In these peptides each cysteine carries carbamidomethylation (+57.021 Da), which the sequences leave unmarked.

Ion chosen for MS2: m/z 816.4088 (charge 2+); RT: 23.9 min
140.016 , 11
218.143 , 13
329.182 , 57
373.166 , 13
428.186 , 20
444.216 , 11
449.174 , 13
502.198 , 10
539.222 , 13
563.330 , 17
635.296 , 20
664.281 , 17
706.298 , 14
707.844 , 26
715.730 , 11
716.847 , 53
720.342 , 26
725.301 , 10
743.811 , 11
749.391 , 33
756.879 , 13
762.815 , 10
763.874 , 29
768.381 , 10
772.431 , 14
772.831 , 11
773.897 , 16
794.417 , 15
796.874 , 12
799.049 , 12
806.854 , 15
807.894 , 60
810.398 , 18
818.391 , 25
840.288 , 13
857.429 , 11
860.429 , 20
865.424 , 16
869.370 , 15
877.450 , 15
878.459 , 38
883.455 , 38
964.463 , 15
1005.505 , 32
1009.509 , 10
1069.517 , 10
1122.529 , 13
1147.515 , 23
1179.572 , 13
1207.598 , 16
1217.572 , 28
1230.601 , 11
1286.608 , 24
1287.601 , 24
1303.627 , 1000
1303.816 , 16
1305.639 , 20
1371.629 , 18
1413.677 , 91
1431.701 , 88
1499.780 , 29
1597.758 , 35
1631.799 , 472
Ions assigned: 563.330: y5, 749.391: y7 +GE, 877.450: y8 +Q, 1005.505: y10 +GA, 1303.627: y13 +PNS, 1431.701: y14 +Q, 329.182: b3 +SLQ, 1287.601: b13, 860.429: y8-NH3, 1286.608: y13-NH3, 1413.677: y14-H2O, 707.844: y14-NH3(2+), 763.874: y15-H2O(2+), 865.424: b9-H2O, 807.894: parent-NH3(2+)
Call: SLQPNSGAQGEFAGLR
Confidence: good, 90%
Modifications: none
Formula: C69H110N22O24
Calculated monoisotopic mass: 1630.8063 Da
Precursor mass error: -2.0 ppm
Matched intensity: 54%
Cleavages seen: 7 of 15
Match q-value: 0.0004
Protein match: Glycine cleavage system P protein (PDIGIT_LOCUS13125, A0A9W4UR72)
Location: 669-684
Taxon: Periconia digitata
Precursor neutral mass: 1630.803 Da
Cleavage: one end was not made by the enzyme
Order not shown by the fragments: S1-L2, P4-S6, G7-A8, G10-E11, F12-A13, G14-R16

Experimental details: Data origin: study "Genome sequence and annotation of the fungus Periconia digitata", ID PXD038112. Source organism: Periconia digitata. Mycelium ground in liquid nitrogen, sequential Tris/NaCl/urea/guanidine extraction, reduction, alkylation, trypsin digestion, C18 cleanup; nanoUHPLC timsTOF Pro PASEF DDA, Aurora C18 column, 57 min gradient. Sample details: strain: Y3 (CNCM I-4278); material: mycelium. Proteolysis was carried out with trypsin. The instrument in this experiment was timsTOF Pro.